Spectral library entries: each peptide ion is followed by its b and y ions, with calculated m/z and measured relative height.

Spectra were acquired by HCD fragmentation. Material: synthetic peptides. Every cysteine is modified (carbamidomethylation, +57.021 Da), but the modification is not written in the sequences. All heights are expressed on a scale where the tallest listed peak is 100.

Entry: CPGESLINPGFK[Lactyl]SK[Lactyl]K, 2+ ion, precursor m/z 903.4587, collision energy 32
147.113	29	y1
258.091	1	b2
315.112	5	b3
347.229	7	y2
434.261	22	y3
525.285	6	y8^2+
634.377	10	y4
644.271	2	b6
746.406	4	y12^2+
757.355	2	b7
781.445	8	y5
838.467	6	y6
871.398	22	b8
935.520	100	y7
1049.563	42	y8
1162.647	37	y9
1275.731	9	y10
1362.763	5	y11
1548.827	1	y13

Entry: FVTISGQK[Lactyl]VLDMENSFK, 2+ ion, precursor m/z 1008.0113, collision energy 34
147.113	22	y1
247.144	96	b2
294.181	21	y2
348.192	92	b3
381.213	31	y3
461.276	9	b4
495.256	46	y4
624.299	28	y5
755.339	71	y6
870.366	67	y7
983.450	100	y8
1082.519	57	y9
1282.635	39	y10
1467.715	42	y12
1554.747	48	y13

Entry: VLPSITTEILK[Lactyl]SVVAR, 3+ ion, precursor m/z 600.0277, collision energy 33
175.119	13	y1
213.160	18	b2
246.156	13	y2
266.166	1	y5^2+
310.213	1	b3
345.224	25	y3
366.224	10	y6^2+
397.245	1	b4
422.766	7	y7^2+
444.293	21	y4
479.308	2	y8^2+
510.329	1	b5
531.325	100	y5
611.376	1	b6
731.441	69	y6
793.462	4	y14^2+
841.467	6	b8
844.525	42	y7
954.551	4	b9
957.609	14	y8
1067.635	1	b10
1086.652	9	y9
1187.699	13	y10
1288.747	16	y11
1401.831	4	y12
1488.863	4	y13

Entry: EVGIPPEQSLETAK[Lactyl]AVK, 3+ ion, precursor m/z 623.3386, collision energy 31
147.113	54	y1
159.113	8	y3^2+
229.118	50	b2
246.181	16	y2
286.140	40	b3
317.218	2	y3
399.224	8	b4
409.735	1	y7^2+
517.334	12	y4
588.372	17	y5
638.343	8	y11^2+
686.870	13	y12^2+
689.419	19	y6
722.372	13	b7
735.396	100	y13^2+
791.938	5	y14^2+
818.462	42	y7
850.430	1	b8
861.451	2	b16^2+
1018.578	9	y9

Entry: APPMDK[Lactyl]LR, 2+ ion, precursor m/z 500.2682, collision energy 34
169.097	12	b2
175.119	26	y1
266.150	1	b3
288.203	11	y2
416.223	14	y6^2+
464.750	28	y7^2+
488.319	9	y3
603.346	6	y4
734.387	12	y5
831.439	100	y6
928.492	1	y7

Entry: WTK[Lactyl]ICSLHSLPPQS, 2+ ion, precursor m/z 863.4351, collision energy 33
234.108	4	y2
288.134	3	b2
331.161	28	y3
428.214	100	y4
488.250	6	b3

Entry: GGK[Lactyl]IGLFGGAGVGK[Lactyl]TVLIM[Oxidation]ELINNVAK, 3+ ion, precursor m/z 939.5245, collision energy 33
115.050	7	b2
147.113	50	y1
218.150	24	y2
315.166	100	b3
428.250	17	b4
431.261	15	y4
485.272	15	b5
545.304	32	y5
598.356	12	b6
658.388	14	y6
771.472	12	y7
828.970	42	b17^2+
900.515	14	y8
987.526	13	b11
1036.575	12	y20^2+
1047.550	30	y9
1136.635	40	b22^2+
1160.634	19	y10
1273.718	10	y11

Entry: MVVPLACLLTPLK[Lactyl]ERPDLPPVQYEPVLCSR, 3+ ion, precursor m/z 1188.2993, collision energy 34
175.119	14	y1
231.116	100	b2
262.151	4	y2
330.185	12	b3
540.321	3	b5
611.359	7	b6
771.389	7	b7
1416.755	5	b24^2+
1637.901	4	b14
1666.891	7	y28^2+